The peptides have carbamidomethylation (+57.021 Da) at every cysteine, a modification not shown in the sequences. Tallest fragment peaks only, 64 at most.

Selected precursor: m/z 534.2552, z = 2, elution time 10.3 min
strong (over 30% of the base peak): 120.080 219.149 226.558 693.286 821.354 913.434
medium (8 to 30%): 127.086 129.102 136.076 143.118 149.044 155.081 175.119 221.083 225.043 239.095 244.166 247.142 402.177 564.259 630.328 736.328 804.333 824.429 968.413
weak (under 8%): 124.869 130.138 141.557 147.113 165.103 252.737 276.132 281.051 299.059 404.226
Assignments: 175.119 [y1 +R], 404.226 [y3 +QT], 564.259 [y4 +C], 693.286 [y5 +E], 821.354 [y6 +Q], 968.413 [y7 +F], 247.142 [b2 +VF], 804.333 [y6-NH3], 402.177 [y6-H2O^2], 219.149 [a2], 276.132 [FQ internal], 120.080 [imm(F)]
Peptide call: VFQECQTR (probable)
Mods: only the fixed ones
Chemical formula: C44H70N14O15S
Calculated mass: 1066.4866 Da
Precursor error: +8.7 ppm
Cleavages seen: 6 of 7
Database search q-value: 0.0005

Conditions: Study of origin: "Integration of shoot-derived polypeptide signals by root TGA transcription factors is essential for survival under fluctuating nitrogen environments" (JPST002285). Origin (species): Arabidopsis thaliana. Co-immunoprecipitation proteomics from Arabidopsis analysed on an Orbitrap Exploris 480. Proteolysis: trypsin. Measured on Orbitrap Exploris 480 (HCD).